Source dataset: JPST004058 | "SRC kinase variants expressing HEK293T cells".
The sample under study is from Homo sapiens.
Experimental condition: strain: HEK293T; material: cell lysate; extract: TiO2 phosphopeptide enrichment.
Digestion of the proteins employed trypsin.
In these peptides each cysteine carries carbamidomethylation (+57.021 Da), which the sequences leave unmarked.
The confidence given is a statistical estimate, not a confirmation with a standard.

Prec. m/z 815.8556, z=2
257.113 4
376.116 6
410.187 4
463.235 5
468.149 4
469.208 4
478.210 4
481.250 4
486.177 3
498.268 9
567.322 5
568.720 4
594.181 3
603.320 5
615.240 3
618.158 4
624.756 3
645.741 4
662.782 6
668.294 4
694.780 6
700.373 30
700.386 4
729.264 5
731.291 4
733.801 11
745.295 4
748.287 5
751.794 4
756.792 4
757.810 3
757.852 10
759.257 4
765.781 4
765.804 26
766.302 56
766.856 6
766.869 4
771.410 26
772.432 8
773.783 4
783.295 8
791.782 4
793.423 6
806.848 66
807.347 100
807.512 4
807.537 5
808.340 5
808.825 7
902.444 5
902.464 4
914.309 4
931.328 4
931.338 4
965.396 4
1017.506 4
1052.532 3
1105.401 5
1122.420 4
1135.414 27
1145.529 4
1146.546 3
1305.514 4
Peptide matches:
1. EIY(+79.97)ENMAPGENKR: 0.99
Modified residues: phosphorylation on Y3; Chemical formula: C65H104N19O26PS; Calculated mass: 1629.6858 Da; Error: +6.6 ppm; Explained intensity: 44%; Cleavages seen: 6 of 12; Protein's organism: Homo sapiens; Measured neutral mass: 1629.697 Da
Fragment assignments: 603.32 is y5 | 700.37 is y6 | 771.41 is y7 | 902.44 is y8 | 1145.53 is y10 | 694.78 is y11^2+ | 931.33 is b7 | 468.15 is b3-H2O | 914.31 is b7-NH3 | 766.86 is precursor-H3PO4^2+ | 806.85 is precursor-H2O^2+ | 807.35 is precursor-NH3^2+ | 618.16 is Y(+79.97)ENM internal